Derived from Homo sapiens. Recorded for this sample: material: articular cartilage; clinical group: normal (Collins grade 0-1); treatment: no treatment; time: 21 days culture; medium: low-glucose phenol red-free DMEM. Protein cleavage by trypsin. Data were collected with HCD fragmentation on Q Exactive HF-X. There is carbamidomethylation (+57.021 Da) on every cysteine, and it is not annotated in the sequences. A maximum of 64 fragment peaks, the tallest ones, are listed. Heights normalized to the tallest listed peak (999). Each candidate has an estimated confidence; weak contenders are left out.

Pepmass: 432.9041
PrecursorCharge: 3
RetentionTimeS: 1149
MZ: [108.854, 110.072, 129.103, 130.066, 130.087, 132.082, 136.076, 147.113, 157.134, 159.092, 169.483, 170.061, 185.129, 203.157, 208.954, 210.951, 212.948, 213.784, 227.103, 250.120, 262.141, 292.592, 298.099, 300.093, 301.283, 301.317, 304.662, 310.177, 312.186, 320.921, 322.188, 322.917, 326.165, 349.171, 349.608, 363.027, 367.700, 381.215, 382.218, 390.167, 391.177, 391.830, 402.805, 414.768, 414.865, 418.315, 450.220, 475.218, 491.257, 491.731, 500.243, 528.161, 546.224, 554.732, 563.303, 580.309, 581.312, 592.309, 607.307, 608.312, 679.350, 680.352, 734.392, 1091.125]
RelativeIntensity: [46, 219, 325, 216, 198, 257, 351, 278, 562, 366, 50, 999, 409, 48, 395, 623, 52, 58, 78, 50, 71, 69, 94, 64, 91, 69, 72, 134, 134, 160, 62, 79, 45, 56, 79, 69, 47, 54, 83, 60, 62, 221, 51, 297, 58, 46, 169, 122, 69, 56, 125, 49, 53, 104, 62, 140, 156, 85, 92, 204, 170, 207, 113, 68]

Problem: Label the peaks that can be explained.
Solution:
ion	m/z
y_1	147.113
y_2	262.141
y_3	349.171
y_4	450.220
y_5	563.303
y_9 2+	500.243
y_11 2+	592.309
b_2	185.129
b_7	734.392
b_7 2+	367.700
y_1-H2O	129.103
y_1-NH3	130.087
y_9-NH3 2+	491.731
a_2	157.134
internal ALH	322.188
imm H	110.072

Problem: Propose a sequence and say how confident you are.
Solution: IALHGNQITSDK (confidence 0.99)

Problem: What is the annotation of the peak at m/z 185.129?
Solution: The peak at m/z 185.129 is b_2: the first 2 residues (IA), charge 1+.